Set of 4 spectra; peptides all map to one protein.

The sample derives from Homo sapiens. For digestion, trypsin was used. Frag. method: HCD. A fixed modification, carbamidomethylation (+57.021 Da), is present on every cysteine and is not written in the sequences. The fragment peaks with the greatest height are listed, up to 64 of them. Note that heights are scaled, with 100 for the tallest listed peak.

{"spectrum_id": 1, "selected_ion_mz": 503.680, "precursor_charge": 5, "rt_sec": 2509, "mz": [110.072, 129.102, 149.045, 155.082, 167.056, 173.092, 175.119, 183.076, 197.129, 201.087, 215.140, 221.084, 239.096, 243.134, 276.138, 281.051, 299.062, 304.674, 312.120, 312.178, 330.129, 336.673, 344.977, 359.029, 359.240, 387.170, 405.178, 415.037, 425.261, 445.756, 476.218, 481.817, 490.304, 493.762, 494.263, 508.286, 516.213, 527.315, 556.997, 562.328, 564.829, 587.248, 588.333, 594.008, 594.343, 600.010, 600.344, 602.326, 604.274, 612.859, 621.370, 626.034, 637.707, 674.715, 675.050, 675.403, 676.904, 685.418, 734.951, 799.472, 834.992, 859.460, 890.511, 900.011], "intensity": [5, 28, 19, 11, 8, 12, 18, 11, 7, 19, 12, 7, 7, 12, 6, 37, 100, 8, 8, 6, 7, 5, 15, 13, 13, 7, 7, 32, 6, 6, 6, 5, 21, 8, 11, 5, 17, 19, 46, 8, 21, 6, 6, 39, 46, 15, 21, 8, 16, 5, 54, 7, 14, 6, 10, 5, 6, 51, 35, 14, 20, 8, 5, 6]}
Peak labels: 175.119 -> y1+ +R; 359.240 -> y3+ +AL; 602.326 -> y5+ +NE; 859.460 -> y7+ +KE; 508.286 -> y8++ +R; 564.829 -> y9++ +L; 621.370 -> y10++ +L; 685.418 -> y11++ +K; 734.951 -> y12++ +V; 490.304 -> y12+++; 799.472 -> y13++ +E; 834.992 -> y14++ +A; 556.997 -> y14+++; 600.010 -> y15+++ +E; 637.707 -> y16+++ +L; 276.138 -> b2+ +M(+15.99)K; 405.178 -> b3+ +E; 476.218 -> b4+ +A; 604.274 -> b5+ +Q; 612.859 -> y10-NH3++; 676.904 -> y11-NH3++; 890.511 -> y15-H2O++; 387.170 -> b3-H2O+; 587.248 -> b5-NH3+; 312.120 -> int. EAE-H2O; 330.129 -> int. EAE; 600.344 -> y15+++ 13C
Best hit: M(+15.99)KEAQLEAEVKLLRKENEALR [firm]

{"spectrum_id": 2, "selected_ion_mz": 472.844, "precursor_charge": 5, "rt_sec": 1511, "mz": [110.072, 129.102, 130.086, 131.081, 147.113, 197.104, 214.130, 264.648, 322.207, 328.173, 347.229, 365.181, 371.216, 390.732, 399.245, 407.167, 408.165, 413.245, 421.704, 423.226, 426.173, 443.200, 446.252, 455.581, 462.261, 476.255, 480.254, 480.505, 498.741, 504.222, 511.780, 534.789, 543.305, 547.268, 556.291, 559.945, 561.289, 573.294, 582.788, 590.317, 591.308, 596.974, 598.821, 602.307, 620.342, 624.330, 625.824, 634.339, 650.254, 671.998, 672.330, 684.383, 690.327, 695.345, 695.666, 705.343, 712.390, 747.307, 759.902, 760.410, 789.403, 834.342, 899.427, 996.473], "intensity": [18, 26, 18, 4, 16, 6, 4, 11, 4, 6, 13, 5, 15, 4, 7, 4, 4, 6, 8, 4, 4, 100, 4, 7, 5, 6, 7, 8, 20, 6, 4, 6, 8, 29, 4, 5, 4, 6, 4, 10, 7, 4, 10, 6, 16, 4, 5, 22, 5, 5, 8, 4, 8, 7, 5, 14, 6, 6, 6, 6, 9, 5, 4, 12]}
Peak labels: 147.113 -> y1+ +K; 347.229 -> y3+ +SL; 462.261 -> y4+ +D; 590.317 -> y5+ +Q; 705.343 -> y6+ +D; 421.704 -> y7++ +H; 899.427 -> y8+ +G; 996.473 -> y9+ +P; 498.741 -> y9++; 547.268 -> y10++ +P; 365.181 -> y10+++; 582.788 -> y11++ +A; 602.307 -> y16+++; 214.130 -> b2+ +GR; 328.173 -> b3+ +N; 443.200 -> b4+ +D; 556.291 -> b5+ +L; 684.383 -> b6+ +K; 534.789 -> b9++ +RPM; 598.821 -> b10++ +Q; 634.339 -> b11++ +A; 423.226 -> b11+++; 455.581 -> b12+++ +P; 759.902 -> b14++ +PG; 671.998 -> b18+++; 129.102 -> y1-H2O+; 130.086 -> y1-NH3+; 573.294 -> y5-NH3+; 197.104 -> b2-NH3+; 426.173 -> b4-NH3+; 625.824 -> b11-NH3++; 407.167 -> int. PGHD; 504.222 -> int. PPGHD; 650.254 -> int. PGHDQD; 110.072 -> immonium H; 672.330 -> b18+++ 13C; 760.410 -> b14++ 13C
Best hit: GRNDLKRPMQAPPGHDQDSLK [firm]

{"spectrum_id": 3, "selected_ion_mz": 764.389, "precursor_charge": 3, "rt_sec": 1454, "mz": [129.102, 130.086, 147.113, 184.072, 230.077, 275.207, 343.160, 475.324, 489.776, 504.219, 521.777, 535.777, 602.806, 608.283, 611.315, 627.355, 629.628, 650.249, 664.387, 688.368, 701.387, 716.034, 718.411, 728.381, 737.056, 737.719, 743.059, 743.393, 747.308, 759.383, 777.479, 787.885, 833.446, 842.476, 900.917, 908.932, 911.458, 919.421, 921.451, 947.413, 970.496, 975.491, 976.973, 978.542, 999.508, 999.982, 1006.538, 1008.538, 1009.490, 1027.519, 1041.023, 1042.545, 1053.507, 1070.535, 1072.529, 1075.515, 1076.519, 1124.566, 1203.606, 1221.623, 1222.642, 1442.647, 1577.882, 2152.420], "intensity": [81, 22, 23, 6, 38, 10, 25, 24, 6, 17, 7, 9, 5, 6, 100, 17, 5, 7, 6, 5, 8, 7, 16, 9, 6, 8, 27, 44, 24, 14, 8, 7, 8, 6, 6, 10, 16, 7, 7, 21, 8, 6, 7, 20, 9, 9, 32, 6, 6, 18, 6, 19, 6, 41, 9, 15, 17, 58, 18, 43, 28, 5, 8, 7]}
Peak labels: 147.113 -> y1+ +K; 275.207 -> y2+ +K; 475.324 -> y4+ +SL; 718.411 -> y6+ +QD; 833.446 -> y7+ +D; 970.496 -> y8+ +H; 1027.519 -> y9+ +G; 1124.566 -> y10+ +P; 1221.623 -> y11+ +P; 611.315 -> y11++; 230.077 -> b2+ +ND; 343.160 -> b3+ +L; 627.355 -> b5+ +KR; 999.508 -> b8+ +PM(+15.99)Q; 1070.535 -> b9+ +A; 535.777 -> b9++; 908.932 -> b16++; 129.102 -> y1-H2O+; 130.086 -> y1-NH3+; 701.387 -> y6-NH3+; 1203.606 -> y11-H2O+; 602.806 -> y11-NH3++; 1006.538 -> b9-CH4SO+; 1053.507 -> b9-NH3+; 999.982 -> b18-H2O++; 1042.545 -> a9+; 743.059 -> precursor-CH4SO+++; 504.219 -> int. PPGHD; 650.249 -> int. PGHDQD; 743.393 -> precursor-CH4SO+++ 13C
Best hit: NDLKRPM(+15.99)QAPPGHDQDSLKK [firm]

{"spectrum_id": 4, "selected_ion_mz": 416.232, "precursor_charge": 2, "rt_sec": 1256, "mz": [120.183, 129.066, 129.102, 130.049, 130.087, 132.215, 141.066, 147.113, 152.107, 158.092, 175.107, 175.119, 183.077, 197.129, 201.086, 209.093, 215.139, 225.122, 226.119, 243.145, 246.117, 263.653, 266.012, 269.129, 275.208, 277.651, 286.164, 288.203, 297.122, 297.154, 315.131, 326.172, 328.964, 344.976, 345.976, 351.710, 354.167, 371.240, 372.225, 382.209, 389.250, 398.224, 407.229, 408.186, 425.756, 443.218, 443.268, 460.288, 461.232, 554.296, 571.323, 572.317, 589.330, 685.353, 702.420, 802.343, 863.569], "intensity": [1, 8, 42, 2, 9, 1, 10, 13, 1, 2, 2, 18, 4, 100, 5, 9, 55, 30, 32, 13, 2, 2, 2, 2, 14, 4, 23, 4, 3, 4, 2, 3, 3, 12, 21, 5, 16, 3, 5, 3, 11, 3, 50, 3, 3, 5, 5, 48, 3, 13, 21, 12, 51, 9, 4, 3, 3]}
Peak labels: 147.113 -> y1+ +K; 275.208 -> y2+ +K; 389.250 -> y3+ +N; 460.288 -> y4+ +A; 589.330 -> y5+ +E; 702.420 -> y6+ +L; 351.710 -> y6++; 443.218 -> b4+; 685.353 -> b6+ +NK; 129.102 -> y1-H2O+; 130.087 -> y1-NH3+; 371.240 -> y3-H2O+; 372.225 -> y3-NH3+; 571.323 -> y5-H2O+; 286.164 -> y5-H2O++; 225.122 -> b2-H2O+; 354.167 -> b3-H2O+; 215.139 -> a2+; 407.229 -> precursor-H2O++; 183.077 -> int. EA-H2O; 201.086 -> int. EA; 243.145 -> int. NK; 297.122 -> int. EAN-H2O; 315.131 -> int. EAN
Best hit: ELEANKK [firm]

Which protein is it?
Golgi-associated PDZ and coiled-coil motif-containing protein (GOPC, Q9HD26).

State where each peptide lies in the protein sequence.
ELEANKK (161-167), MKEAQLEAEVKLLRKENEALR (170-190), GRNDLKRPMQAPPGHDQDSLK (258-278), NDLKRPMQAPPGHDQDSLKK (260-279).

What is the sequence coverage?
Sequence coverage: 50/462 residues, 11%.